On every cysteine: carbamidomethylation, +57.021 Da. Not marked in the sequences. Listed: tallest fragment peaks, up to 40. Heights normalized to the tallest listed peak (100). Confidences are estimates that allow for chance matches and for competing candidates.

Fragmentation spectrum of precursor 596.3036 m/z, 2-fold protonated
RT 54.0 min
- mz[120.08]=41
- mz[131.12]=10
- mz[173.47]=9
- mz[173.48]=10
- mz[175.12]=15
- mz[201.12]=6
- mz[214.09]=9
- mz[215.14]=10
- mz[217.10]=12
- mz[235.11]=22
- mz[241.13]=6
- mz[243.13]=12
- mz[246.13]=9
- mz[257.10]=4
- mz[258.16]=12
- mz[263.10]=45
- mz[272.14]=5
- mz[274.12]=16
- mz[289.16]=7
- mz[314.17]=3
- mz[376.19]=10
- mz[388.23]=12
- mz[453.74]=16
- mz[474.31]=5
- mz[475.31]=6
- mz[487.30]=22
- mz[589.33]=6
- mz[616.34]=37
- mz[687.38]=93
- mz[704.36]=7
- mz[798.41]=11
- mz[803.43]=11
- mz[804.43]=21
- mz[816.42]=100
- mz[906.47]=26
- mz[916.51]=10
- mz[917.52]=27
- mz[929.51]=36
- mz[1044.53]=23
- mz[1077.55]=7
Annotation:
* 175.12 = y1 +R
* 289.16 = y2 +N
* 388.23 = y3 +V
* 487.30 = y4 +V
* 616.34 = y5 +E
* 687.38 = y6 +A
* 816.42 = y7 +E
* 929.51 = y8 +I
* 1044.53 = y9 +D
* 263.10 = b2 +FD
* 376.19 = b3 +I
* 272.14 = y2-NH3
* 798.41 = y7-H2O
* 235.11 = a2
* 215.14 = IE-CO internal
* 243.13 = IE internal
* 314.17 = IEA internal
* 120.08 = imm(F)
Rank 1: FDIEAEVVNR (99%)
Molecular formula: C52H82N14O18
Calculated mass: 1190.5932 Da
Explained intensity: 67%
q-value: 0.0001
Protein: Sulfite reductase, dissimilatory-type subunit alpha (dsvA, P45574)
Order not shown by the fragments: none
Probably mixed in: ICIVDDSIVR, charge 2, m/z 595.32; its peaks: b2 274.12, y4 474.31, y5 589.33, y6 704.36, y7 803.43, y8 916.51

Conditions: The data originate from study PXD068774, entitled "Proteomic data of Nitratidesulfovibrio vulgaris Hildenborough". The biological material was derived from Nitratidesulfovibrio vulgaris str. Hildenborough. The study examines how the sulfonamide antibiotic sulfamethoxazole (SMX) affects the physiology and proteome of the sulfate-reducing bacterium Nitratidesulfovibrio vulgaris Hildenborough, which transforms SMX anaerobically. Triplicate cultures grown on hydrogen plus acetate with sulfate, with or without 100 µM SMX, and SMX cultures grown with lactate and sulfate were harvested in stationary phase for label-free shotgun proteomics. Recorded for this sample: strain: Hildenborough DSM 644; material: whole cell pellet; treatment: no sulfamethoxazole; dose: 0 µM; medium: hydrogen, acetate, sulfate; time: day 31, late stationary phase; extract: tryptic digest of crude extract. For digestion, trypsin was used. The instrument in this experiment was Orbitrap Fusion; ions were fragmented by HCD.